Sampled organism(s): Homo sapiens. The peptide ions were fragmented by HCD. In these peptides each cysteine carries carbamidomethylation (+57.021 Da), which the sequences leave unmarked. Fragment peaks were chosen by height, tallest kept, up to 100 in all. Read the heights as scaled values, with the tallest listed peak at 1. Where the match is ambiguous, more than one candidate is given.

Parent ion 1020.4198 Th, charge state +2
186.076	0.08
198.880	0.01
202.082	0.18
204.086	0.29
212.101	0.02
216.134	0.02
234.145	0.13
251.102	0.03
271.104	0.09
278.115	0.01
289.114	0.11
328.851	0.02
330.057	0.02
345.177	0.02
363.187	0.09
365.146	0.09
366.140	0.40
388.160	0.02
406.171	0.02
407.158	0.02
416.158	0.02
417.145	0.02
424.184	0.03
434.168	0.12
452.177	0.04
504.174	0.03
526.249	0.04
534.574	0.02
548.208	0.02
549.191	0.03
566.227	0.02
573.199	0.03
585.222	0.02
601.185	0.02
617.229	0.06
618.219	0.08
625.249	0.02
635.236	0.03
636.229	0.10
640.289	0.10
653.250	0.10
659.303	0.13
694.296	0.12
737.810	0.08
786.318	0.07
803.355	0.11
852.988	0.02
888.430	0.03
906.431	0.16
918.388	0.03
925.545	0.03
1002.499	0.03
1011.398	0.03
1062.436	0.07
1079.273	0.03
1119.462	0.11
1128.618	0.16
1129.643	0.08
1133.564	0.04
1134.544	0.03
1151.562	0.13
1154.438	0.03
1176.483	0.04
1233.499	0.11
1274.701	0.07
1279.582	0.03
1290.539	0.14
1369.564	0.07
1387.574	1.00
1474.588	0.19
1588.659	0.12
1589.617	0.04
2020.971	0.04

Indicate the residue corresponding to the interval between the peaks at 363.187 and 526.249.
The distance between the peaks is 163.062, which fits the residue mass of tyrosine (Y), 163.063.

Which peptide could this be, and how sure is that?
SNSYNSPGGGGGSDYNYESK
Assignment confidence: confident

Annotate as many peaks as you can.
b2 202.08
PGG internal 212.10
y2-H2O 216.13
y2 234.15
SY internal 251.10
b3-H2O 271.10
YN internal 278.12
b3 289.11
y3-H2O 345.18
y3 363.19
NSY internal 365.15
NYE internal 407.16
a4 424.18
b4-H2O 434.17
b4 452.18
y4 526.25
b5-H2O 548.21
b5-NH3 549.19
b5 566.23
b6-H2O 635.24
b6-NH3 636.23
y5 640.29
b6 653.25
y14²⁺ 694.30
y15²⁺ 737.81
y6-NH3 786.32
y6 803.36
y7 918.39
precursor-H2O²⁺ 1011.40
y9 1062.44
y10 1119.46
y11 1176.48
y12 1233.50
y13 1290.54
y14-H2O 1369.56
y14 1387.57
y15 1474.59
y16 1588.66

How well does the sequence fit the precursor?
The error is +5.4 ppm, given a calculated m/z of 1020.4143.

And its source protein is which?
Interleukin enhancer-binding factor 3 (ILF3, Q12906), residues 787 to 806.